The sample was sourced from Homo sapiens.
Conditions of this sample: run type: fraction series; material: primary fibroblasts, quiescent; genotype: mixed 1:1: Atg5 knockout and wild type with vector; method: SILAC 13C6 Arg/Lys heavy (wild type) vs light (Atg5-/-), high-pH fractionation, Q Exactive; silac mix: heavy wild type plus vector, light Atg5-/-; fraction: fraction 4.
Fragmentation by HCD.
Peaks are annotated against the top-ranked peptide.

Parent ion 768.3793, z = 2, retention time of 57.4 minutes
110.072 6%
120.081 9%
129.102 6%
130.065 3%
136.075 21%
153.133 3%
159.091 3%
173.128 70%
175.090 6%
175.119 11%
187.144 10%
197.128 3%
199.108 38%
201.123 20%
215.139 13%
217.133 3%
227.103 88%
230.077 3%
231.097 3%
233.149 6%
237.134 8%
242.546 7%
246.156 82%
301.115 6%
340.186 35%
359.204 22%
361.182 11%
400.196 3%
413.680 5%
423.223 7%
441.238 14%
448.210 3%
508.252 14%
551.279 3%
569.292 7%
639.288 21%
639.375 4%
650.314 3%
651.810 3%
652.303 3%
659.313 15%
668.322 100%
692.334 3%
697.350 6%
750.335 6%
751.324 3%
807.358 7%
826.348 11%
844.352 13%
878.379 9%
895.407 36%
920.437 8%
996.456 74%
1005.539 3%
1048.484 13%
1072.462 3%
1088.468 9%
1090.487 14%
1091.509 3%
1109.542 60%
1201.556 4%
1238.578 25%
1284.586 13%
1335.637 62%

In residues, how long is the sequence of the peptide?
It contains 13 residues.

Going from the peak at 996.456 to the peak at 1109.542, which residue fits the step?
Gap: 113.086 | Match: leucine or isoleucine (L/I) | Residue mass: 113.084

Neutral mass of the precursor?
(m/z − 1.00728) × 2 = 1534.744 Da.

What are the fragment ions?
175.119 y(1) +R, 246.156 y(2) +A, 361.182 y(3) +D, 508.252 y(4) +F, 639.288 y(5) +M, 895.407 y(7) +QQ, 448.210 y(7)^2, 996.456 y(8) +T, 1109.542 y(9) +L, 1238.578 y(10) +E, 1335.637 y(11) +P, 668.322 y(11)^2, 201.123 b(2) +TV, 878.379 y(7)-17, 659.313 y(11)-18^2, 173.128 a(2), 187.144 int. LT-28, 197.128 int. VP, 199.108 int. PE-28, 215.139 int. LT, 227.103 int. PE, 340.186 int. PEL, 569.292 int. PELTQ, 697.350 int. PELTQQ, 120.081 immonium F

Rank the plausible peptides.
TVPELTQQMFDAR (near certain, 99%)

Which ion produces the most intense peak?
The peak at m/z 668.322 is the ion y(11)^2, which here means the last 11 residues (PELTQQMFDAR), charge 2+.

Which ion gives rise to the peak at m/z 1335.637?
The ion y(11) gives the peak at m/z 1335.637; it corresponds to the last 11 residues (PELTQQMFDAR), charge 1+.

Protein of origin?
Tubulin beta-6 chain (TUBB6, Q9BUF5), residues 285 to 297.